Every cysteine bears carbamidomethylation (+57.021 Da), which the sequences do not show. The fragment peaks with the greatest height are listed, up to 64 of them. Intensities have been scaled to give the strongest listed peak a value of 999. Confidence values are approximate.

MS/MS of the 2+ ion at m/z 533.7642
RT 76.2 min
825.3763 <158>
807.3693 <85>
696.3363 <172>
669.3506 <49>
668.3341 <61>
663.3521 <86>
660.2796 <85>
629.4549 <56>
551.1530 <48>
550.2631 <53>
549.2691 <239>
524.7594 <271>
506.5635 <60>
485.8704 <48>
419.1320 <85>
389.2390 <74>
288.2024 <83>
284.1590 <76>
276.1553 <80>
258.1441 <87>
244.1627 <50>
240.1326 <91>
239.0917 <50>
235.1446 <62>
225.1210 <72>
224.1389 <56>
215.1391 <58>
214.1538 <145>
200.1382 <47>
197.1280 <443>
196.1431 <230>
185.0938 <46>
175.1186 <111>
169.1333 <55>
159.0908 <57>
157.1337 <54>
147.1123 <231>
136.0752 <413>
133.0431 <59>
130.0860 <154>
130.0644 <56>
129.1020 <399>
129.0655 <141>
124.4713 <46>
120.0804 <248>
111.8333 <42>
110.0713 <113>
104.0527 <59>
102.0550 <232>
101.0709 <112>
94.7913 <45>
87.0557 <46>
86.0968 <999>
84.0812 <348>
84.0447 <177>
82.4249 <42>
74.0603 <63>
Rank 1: QIEFCLEK (prob. 99%)
Mods: only the fixed ones; Elemental formula: C47H75N11O15S; Backbone bonds with an ion: 6 of 7; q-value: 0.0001; Protein: Endonuclease III (nth, A0ABM5LY81); Observed mass: 1065.514 Da; Order not fixed by the main ion series: Q1-I2
Peak assignments:
immonium E-H2O	84.0447
immonium K-NH3	84.0812
immonium L/I	86.0968
a1	101.0709
immonium E	102.0550
immonium F	120.0804
y1-H2O	129.1020
y1-NH3	130.0860
immonium C(cam)	133.0431
y1	147.1123
a2	214.1538
b2-H2O	224.1389
b2-NH3	225.1210
y2-H2O	258.1441
y2	276.1553
y3	389.2390
p-H2O(2+)	524.7594
y4	549.2691
b5-H2O	660.2796
y5	696.3363
y6-H2O	807.3693
y6	825.3763

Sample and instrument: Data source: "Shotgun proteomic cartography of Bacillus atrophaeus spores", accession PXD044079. Origin (species): Bacillus atrophaeus ATCC 9372. Experimental condition: strain: ATCC 9372; material: spores; extract: SDS-PAGE single band, trypsin digest. Protease for the digest: trypsin. The instrument in this experiment was Q Exactive HF.